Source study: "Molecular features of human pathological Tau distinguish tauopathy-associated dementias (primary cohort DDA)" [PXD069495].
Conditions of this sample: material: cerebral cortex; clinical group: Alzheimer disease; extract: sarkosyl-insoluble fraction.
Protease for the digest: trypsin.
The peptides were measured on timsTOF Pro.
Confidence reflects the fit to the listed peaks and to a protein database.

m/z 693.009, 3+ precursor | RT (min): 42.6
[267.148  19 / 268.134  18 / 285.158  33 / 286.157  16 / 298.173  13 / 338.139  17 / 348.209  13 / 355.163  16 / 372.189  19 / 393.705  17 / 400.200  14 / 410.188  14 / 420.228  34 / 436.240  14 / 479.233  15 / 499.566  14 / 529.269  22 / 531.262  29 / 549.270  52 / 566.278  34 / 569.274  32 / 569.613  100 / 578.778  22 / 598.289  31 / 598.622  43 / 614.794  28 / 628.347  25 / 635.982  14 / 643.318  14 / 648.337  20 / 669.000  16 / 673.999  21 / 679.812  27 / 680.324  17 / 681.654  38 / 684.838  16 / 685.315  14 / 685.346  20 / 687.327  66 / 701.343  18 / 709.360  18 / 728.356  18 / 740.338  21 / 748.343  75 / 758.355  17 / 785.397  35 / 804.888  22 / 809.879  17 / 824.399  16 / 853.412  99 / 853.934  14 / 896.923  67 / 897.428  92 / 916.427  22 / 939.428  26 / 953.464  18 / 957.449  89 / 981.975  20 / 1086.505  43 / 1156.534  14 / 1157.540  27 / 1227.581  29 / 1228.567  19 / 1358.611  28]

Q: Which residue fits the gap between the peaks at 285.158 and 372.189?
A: The residue matching the gap of 87.031 is serine (S), residue mass 87.032.

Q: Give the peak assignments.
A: {"b3-H2O+": 267.148, "b3-NH3+": 268.134, "b3+": 285.158, "b4-NH3+": 355.163, "b4+": 372.189, "y3+": 420.228, "y8++": 479.233, "y4-H2O+": 531.262, "y4+": 549.270, "y10++": 578.778, "y16+++": 598.289, "y16+++ isotope": 598.622, "y17+++": 635.982, "y5+": 648.337, "y12++": 679.812, "p-NH3+++": 687.327, "y13++": 748.343, "y6+": 785.397, "y14++": 804.888, "y15++": 853.412, "y16++": 896.923, "y16++ isotope": 897.428, "b17++": 916.427, "y8-H2O+": 939.428, "y17++": 953.464, "y8+": 957.449, "y18++": 981.975, "y10+": 1156.534, "y11+": 1227.581, "y12+": 1358.611}

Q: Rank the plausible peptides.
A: NGLSPLHMAAQGDHVEC(+71.04)VK
Estimated probability: 0.99